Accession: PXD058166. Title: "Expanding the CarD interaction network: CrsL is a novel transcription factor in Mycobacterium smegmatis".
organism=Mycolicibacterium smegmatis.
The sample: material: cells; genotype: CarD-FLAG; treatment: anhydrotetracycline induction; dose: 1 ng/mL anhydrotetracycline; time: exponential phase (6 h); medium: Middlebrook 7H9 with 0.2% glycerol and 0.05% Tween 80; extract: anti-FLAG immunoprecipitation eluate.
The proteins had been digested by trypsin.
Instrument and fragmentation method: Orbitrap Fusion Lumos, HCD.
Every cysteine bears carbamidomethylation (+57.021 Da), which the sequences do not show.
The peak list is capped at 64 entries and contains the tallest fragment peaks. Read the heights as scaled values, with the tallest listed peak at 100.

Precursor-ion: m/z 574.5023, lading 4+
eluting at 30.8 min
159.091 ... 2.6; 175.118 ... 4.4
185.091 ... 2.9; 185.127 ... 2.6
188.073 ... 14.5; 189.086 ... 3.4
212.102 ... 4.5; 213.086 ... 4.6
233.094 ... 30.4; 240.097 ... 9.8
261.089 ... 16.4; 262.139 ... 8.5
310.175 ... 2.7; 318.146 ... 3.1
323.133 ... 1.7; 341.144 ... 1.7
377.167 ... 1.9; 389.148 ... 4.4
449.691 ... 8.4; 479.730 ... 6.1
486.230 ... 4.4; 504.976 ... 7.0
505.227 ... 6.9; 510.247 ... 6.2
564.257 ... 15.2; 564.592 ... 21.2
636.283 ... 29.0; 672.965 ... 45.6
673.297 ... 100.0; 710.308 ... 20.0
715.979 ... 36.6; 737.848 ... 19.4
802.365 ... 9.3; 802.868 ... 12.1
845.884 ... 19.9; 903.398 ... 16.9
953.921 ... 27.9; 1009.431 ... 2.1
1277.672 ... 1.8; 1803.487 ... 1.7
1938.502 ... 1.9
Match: MEQTDSEQMKERYEGFMR [99%]
PTMs: none
Chemical formula: C94H147N27O34S3
Error: +1.5 ppm
Share of listed intensity explained: 41%
Protein: UvrABC system protein A (uvrA, A0QYW4)
Residues: 391-408
Neutral mass: 2293.980 Da
Order taken from the database: M1-E2, S6-E7, Q8-E11, R12-E14, G15-M17
Assigned peaks:
159.091 ... 2.6 "n/a"; 175.118 ... 4.4 "y1"
185.091 ... 2.9 "n/a"; 185.127 ... 2.6 "n/a"
188.073 ... 14.5 "n/a"; 189.086 ... 3.4 "n/a"
212.102 ... 4.5 "n/a"; 213.086 ... 4.6 "n/a"
233.094 ... 30.4 "a2"; 240.097 ... 9.8 "n/a"
261.089 ... 16.4 "b2"; 262.139 ... 8.5 "n/a"
310.175 ... 2.7 "n/a"; 318.146 ... 3.1 "n/a"
323.133 ... 1.7 "n/a"; 341.144 ... 1.7 "n/a"
377.167 ... 1.9 "n/a"; 389.148 ... 4.4 "b3"
449.691 ... 8.4 "n/a"; 479.730 ... 6.1 "y7^2+"
486.230 ... 4.4 "n/a"; 504.976 ... 7.0 "n/a"
505.227 ... 6.9 "n/a"; 510.247 ... 6.2 "y4"
564.257 ... 15.2 "y13^3+"; 564.592 ... 21.2 "y13^3+ M+1"
636.283 ... 29.0 "y15^3+"; 672.965 ... 45.6 "n/a"
673.297 ... 100.0 "n/a"; 710.308 ... 20.0 "n/a"
715.979 ... 36.6 "n/a"; 737.848 ... 19.4 "y11^2+"
802.365 ... 9.3 "n/a"; 802.868 ... 12.1 "n/a"
845.884 ... 19.9 "y13^2+"; 903.398 ... 16.9 "y14^2+"
953.921 ... 27.9 "y15^2+"; 1009.431 ... 2.1 "y16-17^2+"
1277.672 ... 1.8 "n/a"; 1803.487 ... 1.7 "n/a"
1938.502 ... 1.9 "n/a"